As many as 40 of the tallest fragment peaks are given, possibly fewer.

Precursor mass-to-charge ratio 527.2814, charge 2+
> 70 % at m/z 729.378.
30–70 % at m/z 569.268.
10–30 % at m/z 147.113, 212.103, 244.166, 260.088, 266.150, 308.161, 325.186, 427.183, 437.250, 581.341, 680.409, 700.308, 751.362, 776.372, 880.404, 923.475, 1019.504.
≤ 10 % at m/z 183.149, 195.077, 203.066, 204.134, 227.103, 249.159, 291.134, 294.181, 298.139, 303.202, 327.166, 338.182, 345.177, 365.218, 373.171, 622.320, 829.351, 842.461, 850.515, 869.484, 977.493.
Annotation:
147.113,y1
195.077,b2-NH3
204.134,y2
212.103,b2
298.139,internal PEA
303.202,y3
308.161,b3-NH3
325.186,b3
427.183,internal PEAE
622.320,b6
729.378,y7
751.362,b7
842.461,y8
Candidate peptides: {"NPLPEAEVGK": 0.99}
Mods: none; Monoisotopic mass: 1052.5502 Da; Error: -1.9 ppm; Bond coverage: 6 of 9; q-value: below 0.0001; Protein match: Splicing factor, suppressor of white-apricot homolog (Sfswap, Q3USH5); Location: 693-702; Stretches of unproven order: N1-P2, P4-A6

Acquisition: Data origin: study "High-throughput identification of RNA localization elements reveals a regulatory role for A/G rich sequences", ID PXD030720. Taxon: Mus musculus. Protein digestion was performed with trypsin. Recorded on Q Exactive HF. The peak lists were processed by MaxQuant, which moves fragments of known charge to their 1+ m/z.